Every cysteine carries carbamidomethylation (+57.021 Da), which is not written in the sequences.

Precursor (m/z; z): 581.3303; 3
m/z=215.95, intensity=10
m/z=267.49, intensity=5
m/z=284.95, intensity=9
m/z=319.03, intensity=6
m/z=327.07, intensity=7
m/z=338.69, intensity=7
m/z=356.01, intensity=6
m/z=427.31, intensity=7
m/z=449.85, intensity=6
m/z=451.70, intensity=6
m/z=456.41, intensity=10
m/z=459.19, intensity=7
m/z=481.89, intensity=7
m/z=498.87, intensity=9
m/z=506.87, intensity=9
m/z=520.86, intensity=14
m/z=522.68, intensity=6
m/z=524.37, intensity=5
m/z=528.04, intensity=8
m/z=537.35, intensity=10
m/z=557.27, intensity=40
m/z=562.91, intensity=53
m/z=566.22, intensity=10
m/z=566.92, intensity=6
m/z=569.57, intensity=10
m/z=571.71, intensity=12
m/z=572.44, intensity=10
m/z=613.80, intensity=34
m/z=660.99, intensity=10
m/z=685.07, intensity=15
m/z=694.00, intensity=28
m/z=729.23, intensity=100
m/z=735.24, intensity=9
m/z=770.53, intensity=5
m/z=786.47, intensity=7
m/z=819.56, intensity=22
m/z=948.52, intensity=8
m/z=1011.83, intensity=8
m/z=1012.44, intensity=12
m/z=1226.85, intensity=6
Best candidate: NGLACITPLSAVVKGNK - 0.90
Mods: only the fixed ones; Theoretical neutral mass: 1740.9556 Da; Precursor error: +7.7 ppm; Matched intensity: 47%; Backbone bonds with an ion: 6 of 16; Observed mass: 1740.969 Da
Labelled peaks:
b3 284.95
b4 356.01
y10++ 506.87
y15+++ 524.37
y11++ 557.27
y12++ 613.80
y13-H2O++ 685.07
y13++ 694.00
y14++ 729.23
y10 1012.44
y12 1226.85

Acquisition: Enzyme: trypsin. Fragment spectra were generated by CID and measured on LTQ Orbitrap. MS2 resolution: low (0.5 m/z tolerance).